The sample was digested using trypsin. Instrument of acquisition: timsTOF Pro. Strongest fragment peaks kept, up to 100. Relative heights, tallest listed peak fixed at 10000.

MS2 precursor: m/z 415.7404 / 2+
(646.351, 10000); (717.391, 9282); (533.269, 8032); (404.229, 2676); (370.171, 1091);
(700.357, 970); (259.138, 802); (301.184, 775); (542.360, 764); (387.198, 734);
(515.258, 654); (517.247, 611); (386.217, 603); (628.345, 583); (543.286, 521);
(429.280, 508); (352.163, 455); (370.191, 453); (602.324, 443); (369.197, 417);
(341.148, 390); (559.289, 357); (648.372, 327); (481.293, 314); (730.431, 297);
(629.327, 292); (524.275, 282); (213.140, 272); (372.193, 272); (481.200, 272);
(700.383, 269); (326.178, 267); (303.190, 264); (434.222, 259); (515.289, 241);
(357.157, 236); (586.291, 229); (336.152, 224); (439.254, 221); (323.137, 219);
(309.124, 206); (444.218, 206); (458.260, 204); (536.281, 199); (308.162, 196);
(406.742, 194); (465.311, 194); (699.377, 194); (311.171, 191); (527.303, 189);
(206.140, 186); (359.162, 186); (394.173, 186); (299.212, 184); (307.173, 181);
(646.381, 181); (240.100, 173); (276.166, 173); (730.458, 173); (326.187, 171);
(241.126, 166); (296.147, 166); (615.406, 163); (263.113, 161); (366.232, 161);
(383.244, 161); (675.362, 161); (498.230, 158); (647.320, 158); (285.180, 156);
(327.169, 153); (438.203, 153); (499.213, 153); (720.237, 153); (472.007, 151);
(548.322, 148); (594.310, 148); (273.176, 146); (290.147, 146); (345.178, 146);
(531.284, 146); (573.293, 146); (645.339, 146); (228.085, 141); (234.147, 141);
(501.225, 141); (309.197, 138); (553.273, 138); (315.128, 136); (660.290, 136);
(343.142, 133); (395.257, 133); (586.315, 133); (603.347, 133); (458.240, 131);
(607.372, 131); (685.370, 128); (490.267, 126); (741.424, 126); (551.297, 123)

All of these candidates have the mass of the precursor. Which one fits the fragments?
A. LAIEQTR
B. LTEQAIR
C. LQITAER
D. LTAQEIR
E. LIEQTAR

Candidate A: LAIEQTR. Matches among the b and y ions: 5 for A, 2 for B, 1 for C, 2 for D and 1 for E.

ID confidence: 99%
Ion assignments: y2-NH3 = 259.138; y2 = 276.166; y3-H2O = 386.217; y3-NH3 = 387.198; y3 = 404.229; precursor-H2O^2 = 406.742; y4-H2O = 515.258; y4 = 533.269; y5-H2O = 628.345; y5-NH3 = 629.327; y5 = 646.351; y6-H2O = 699.377; y6-NH3 = 700.357; y6 = 717.391